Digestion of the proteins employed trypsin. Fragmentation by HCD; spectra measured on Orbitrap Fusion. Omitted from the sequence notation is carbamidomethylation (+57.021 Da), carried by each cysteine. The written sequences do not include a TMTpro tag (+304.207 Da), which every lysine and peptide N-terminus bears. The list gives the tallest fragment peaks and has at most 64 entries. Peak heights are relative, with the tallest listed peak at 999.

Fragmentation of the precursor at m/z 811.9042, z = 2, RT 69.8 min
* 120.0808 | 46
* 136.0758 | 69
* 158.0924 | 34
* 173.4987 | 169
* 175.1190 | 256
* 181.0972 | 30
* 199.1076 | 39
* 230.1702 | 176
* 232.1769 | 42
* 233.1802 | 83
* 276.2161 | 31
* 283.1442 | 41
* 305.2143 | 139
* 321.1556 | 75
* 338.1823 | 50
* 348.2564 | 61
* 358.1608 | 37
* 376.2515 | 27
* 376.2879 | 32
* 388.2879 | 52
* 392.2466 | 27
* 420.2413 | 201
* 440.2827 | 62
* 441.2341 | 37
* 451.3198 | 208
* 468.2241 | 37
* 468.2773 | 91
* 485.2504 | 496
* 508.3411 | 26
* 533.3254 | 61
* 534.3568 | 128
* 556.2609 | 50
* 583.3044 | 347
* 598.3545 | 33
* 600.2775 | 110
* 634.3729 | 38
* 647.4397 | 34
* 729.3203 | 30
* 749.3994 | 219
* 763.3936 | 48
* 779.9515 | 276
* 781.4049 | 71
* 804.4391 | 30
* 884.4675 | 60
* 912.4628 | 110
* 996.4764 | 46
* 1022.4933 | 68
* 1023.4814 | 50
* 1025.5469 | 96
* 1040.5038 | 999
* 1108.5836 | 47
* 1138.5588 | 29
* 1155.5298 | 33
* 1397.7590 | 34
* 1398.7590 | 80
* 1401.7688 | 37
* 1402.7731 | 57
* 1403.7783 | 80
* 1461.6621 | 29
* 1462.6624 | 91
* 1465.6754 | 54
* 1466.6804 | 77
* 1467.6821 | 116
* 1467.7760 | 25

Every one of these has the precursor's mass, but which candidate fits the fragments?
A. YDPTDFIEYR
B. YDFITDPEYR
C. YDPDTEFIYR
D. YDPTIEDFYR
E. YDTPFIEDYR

Select D (YDPTIEDFYR).

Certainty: 99%
Peak labels: y8 (1040.50), y3 (485.25), b2 (583.30), y1 (175.12), whole tag (305.21), y4 (600.28), b1 (468.28), y2-NH3 (321.16), b4 (781.40), Y immonium (136.08), y8-H2O (1022.49), a1 (440.28), y2 (338.18), y8-NH3 (1023.48), internal PTIED (556.26), b4-H2O (763.39), F immonium (120.08), internal PT (199.11), internal IED (358.16), y3-NH3 (468.22), internal PTIE (441.23), y1-NH3 (158.09), y9 (1155.53), y5 (729.32), internal PT-H2O (181.10), b7 (1138.56)